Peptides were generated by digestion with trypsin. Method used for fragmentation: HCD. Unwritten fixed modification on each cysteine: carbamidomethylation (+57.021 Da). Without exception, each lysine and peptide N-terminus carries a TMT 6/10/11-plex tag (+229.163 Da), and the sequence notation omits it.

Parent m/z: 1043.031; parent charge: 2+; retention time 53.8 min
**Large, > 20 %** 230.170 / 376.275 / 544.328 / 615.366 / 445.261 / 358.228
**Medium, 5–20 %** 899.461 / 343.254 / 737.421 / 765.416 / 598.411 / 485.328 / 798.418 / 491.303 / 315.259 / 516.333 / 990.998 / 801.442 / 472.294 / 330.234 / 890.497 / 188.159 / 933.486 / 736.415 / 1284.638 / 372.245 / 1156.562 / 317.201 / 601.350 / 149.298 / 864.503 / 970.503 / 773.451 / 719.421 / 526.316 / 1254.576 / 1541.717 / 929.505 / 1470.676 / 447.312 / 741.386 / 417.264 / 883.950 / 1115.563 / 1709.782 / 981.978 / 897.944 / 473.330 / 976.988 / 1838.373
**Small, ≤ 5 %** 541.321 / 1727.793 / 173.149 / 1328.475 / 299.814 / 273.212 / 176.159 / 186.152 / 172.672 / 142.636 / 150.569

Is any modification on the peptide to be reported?
None.

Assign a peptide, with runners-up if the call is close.
QSVAWQDAATGSYDK
Probability correct: 0.99

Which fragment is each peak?
376.28  y1
491.30  y2
741.39  y4
798.42  y5
899.46  y6
970.50  y7
1156.56  y9
1284.64  y10
358.23  b1
445.26  b2
544.33  b3
615.37  b4
801.44  b5
929.51  b6
1115.56  b8
1709.78  b14
526.32  b3-H2O
330.23  a1
417.26  a2
516.33  a3
773.45  a5
230.17  intact tag

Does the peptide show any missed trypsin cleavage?
Zero missed sites.

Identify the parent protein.
Collagen alpha-1(V) chain (COL5A1, P20908, Homo sapiens), residues 1748 to 1762; the same sequence is also encoded elsewhere (other genes: 1).